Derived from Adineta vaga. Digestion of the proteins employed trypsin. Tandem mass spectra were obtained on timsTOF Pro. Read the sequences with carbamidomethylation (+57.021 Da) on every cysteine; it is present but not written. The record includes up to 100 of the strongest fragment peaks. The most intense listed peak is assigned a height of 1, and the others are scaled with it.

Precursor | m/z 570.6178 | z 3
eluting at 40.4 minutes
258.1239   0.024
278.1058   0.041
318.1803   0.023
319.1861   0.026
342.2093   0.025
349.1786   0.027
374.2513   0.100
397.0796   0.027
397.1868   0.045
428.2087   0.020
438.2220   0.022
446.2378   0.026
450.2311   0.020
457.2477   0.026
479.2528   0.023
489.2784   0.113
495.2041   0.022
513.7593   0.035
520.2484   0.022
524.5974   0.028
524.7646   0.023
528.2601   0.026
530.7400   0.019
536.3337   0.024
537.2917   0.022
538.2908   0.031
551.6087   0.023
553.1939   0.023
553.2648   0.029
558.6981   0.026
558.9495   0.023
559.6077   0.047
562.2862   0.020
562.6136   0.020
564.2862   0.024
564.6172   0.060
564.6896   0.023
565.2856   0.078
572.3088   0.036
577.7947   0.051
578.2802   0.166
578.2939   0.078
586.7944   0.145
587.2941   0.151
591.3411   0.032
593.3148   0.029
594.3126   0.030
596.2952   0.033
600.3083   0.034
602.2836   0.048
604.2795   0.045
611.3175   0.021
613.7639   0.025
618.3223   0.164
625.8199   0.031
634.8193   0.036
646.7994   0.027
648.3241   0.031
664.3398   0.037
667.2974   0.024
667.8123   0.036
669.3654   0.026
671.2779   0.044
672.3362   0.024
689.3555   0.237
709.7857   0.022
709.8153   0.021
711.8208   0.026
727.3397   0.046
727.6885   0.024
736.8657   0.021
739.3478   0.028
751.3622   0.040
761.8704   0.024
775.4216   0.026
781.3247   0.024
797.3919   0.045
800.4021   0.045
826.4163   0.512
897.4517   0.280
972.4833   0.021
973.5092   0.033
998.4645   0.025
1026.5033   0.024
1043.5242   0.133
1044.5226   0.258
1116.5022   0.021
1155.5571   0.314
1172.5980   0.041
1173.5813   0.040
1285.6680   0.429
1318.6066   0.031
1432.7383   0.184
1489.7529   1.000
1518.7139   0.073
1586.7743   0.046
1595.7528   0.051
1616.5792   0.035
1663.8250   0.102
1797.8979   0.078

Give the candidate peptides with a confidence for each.
GYGFIQFAHAEDAKR (prob. 99%)

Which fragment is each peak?
1489.7529  y13
826.4163  y7
1285.6680  y11
1155.5571  y10-NH3
897.4517  y8
1044.5226  y9
689.3555  y6
1432.7383  y12
578.2802  y10-NH3(2+)
618.3223  y5
587.2941  y10(2+) 13C
586.7944  y10(2+)
489.2784  y4
374.2513  y3
1518.7139  b14-NH3
564.6172  prec-H2O(3+)
577.7947  y10-H2O(2+)
602.2836  b11-H2O(2+)
634.8193  y11-NH3(2+)
513.7593  y9-H2O(2+)
600.3083  y5-H2O
446.2378  int. GFIQ
1026.5033  y9-H2O
672.3362  y6-NH3
318.1803  int. GFI
551.6087  y14(3+)
736.8657  y13-NH3(2+)